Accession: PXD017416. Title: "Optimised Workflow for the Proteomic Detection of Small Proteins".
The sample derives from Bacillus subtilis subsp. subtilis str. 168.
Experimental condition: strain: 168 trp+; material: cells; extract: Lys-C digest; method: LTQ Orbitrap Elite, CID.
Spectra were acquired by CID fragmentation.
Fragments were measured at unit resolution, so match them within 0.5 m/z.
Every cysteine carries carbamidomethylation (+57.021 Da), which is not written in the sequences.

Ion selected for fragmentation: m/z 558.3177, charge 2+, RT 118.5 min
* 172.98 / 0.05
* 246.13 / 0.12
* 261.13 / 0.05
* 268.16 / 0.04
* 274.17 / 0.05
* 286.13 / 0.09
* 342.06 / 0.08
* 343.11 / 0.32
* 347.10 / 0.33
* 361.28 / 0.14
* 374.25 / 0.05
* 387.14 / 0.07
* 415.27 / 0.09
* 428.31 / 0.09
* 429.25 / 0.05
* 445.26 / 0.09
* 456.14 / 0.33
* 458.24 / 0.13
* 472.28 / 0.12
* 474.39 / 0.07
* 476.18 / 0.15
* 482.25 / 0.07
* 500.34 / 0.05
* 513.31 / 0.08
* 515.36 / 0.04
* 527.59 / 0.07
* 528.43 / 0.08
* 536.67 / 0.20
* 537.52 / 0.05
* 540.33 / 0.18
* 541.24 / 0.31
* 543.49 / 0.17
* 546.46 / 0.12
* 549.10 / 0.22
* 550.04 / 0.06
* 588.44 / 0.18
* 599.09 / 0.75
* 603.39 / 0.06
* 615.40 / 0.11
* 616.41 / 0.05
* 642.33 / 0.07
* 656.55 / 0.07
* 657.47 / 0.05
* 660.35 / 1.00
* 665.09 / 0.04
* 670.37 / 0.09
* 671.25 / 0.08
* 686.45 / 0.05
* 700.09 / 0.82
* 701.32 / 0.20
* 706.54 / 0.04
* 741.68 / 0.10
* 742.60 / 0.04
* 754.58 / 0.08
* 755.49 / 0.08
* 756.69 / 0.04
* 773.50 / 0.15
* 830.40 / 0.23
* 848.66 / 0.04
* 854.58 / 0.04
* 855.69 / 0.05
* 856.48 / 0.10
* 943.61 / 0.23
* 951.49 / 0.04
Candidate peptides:
  [+43.0058]-ELGIGEITLK	0.90
Modifications: carbamylation on the N-terminus
Elemental formula: C49H86N12O17
Calculated mass: 1114.6234 Da
Mass error: -2.3 ppm
Bonds covered: 8 of 9
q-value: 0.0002
Source protein: Uncharacterized protein YdcI (ydcI, O31489)
Organism: Bacillus subtilis
Order taken from the database: L9-K10
Fragment ions:
ion	m/z
y(6)	660.35
b(4)	456.14
b(3)	343.11
y(8)	830.40
y(9)	943.61
y(7)	773.50
y(3)	361.28
y(9)(2+)	472.28
b(8)	856.48
b(2)	286.13
a(4)	428.31
b(5)	513.31
y(4)	474.39
y(5)	603.39
b(1)	172.98
b(9)-H2O	951.49
b(2)-H2O	268.16